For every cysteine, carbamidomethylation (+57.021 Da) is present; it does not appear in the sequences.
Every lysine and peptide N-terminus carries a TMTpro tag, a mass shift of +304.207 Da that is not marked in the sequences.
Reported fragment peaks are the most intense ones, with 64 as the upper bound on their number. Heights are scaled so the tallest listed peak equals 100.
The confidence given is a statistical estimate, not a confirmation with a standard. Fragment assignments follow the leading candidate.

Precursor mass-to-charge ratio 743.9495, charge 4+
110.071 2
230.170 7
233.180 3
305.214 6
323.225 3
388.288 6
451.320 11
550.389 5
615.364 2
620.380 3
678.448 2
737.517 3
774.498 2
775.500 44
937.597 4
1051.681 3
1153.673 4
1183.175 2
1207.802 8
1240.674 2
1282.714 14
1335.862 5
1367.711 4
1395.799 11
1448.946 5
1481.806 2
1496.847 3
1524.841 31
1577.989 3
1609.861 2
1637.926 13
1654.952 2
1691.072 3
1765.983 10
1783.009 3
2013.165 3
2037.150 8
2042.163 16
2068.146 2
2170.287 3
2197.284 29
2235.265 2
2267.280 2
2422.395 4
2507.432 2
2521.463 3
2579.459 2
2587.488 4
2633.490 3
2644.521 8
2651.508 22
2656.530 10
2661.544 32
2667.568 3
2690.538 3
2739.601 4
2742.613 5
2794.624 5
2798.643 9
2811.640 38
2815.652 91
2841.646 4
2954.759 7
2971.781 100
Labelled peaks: 451.32: y1 +K | 550.39: y2 +V | 678.45: y3 +Q | 775.50: y4 +P | 1207.80: y5 +K | 1335.86: y6 +Q | 1448.95: y7 +I | 1577.99: y8 +E | 1691.07: y9 +L | 737.52: b1 +K | 937.60: b3 +AE | 1153.67: b5 +SE | 1282.71: b6 +E | 1395.80: b7 +L | 1524.84: b8 +E | 1637.93: b9 +I | 1765.98: b10 +Q | 1496.85: a8 | 305.21: intact tag
Shortlist:
#1 KAESEELEIQKPQVK (99%)
Mods: only the fixed ones
Monoisotopic mass: 2971.7700 Da
Cleavages seen: 12 of 14
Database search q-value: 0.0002
Order not fixed by the main ion series: A2-E3, S4-E5

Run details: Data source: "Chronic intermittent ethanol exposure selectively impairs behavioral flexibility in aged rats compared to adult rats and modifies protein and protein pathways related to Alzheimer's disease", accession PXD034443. The origin of the sample is Rattus norvegicus. The enzyme used for digestion was trypsin. Mass spectrometer used: Q Exactive HF.